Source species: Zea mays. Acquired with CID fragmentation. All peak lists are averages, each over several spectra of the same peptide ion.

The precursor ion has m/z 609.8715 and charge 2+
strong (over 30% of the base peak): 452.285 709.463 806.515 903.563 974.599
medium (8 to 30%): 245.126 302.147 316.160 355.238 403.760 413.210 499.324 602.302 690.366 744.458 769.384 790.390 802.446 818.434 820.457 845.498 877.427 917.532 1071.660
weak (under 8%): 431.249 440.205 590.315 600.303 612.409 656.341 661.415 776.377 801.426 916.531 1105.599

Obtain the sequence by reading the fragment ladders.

The precursor at m/z 609.8715 with charge 2+ has a neutral mass of 1217.728 Da.

y ions, from the C-terminus, starting at water plus a proton (19.018):
y 499.324: +480.306 = a gap that this step does not resolve
y 612.409: +113.085 = L/I
y 709.463: +97.054 = P
y 806.515: +97.052 = P
y 903.563: +97.048 = P
y 974.599: +71.036 = A
y 1071.660: +97.061 = P
What is left from the last y ion to MH+: 147.08 = F

b ladder, read from the N-terminal end, beginning with a proton (1.007):
b2 245.126: +244.119 = a gap, perhaps F + P, or L/I + M
b3 316.160: +71.034 = A
b4 413.210: +97.050 = P

The steps fix FPAPPPL(480.306 Da), where a mass stands for residues that they leave open. Mass does not tell L from I, so L stands for either.

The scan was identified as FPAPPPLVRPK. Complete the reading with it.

VRPK accounts for the 480.306 gap (calc. 480.317).
Total: 1217.728 Da calculated, 1217.728 Da from the precursor.

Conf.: firm
Fragment ions: y4 = 499.324, y5 = 612.409, y6 = 709.463, y6++ = 355.238, y7 = 806.515, y7++ = 403.760, y8 = 903.563, y8++ = 452.285, y9 = 974.599, y10 = 1071.660, b2 = 245.126, b3 = 316.160, b4 = 413.210